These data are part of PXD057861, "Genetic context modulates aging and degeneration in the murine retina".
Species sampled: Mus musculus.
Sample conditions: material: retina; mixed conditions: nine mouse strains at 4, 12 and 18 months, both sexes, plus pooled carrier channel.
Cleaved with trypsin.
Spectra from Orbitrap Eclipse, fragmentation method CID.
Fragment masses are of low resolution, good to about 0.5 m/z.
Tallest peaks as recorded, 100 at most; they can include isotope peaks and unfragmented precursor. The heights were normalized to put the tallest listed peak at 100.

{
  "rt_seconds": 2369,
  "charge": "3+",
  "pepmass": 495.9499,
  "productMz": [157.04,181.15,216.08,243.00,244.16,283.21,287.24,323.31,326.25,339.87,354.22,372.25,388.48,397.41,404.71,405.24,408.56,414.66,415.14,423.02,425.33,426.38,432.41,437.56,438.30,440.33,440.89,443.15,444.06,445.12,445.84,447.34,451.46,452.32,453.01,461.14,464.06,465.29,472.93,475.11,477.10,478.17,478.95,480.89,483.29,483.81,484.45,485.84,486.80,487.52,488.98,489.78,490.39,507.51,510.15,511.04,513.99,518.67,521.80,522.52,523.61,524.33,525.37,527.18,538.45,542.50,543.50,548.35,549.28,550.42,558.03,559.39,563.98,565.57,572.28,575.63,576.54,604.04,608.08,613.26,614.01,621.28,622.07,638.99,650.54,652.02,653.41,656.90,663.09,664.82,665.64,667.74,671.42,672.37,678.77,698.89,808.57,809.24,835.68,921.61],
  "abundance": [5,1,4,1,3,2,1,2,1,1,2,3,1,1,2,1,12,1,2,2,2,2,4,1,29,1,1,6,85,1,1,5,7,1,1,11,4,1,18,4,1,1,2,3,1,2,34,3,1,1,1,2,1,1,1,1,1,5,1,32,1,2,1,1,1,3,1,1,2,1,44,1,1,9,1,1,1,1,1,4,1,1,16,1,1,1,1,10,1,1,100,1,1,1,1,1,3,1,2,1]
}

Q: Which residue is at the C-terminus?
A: Lysine (K)

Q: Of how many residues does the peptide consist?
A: Residues: 11.

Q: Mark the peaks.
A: 451.46 [y1], 565.57 [y2], 408.56 [y4(2+)], 472.93 [y5(2+)], 522.52 [y6(2+)], 558.03 [y7(2+)], 622.07 [y8(2+)], 665.64 [y9(2+)], 444.06 [y9(3+)], 157.04 [b2], 244.16 [b3], 372.25 [b4], 443.15 [b5], 542.50 [b6], 808.57 [b8], 461.14 [b9(2+)], 518.67 [b10(2+)], 438.30 [y9-18(3+)], 354.22 [b4-18], 216.08 [a3], 452.32 [y1 M+1], 543.50 [b6 M+1]

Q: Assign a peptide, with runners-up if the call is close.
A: GVSQAVEHINK(tmtpro)
Reliability: 0.99
Alternatives: none in contention

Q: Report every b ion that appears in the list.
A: b2, b3, b4, b5, b6, b8, b9 and b10.

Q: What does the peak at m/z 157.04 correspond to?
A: m/z 157.04 is assigned as b2, that is, the first 2 residues (GV), charge 1+.

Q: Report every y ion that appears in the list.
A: y1, y2, y4, y5, y6, y7, y8 and y9.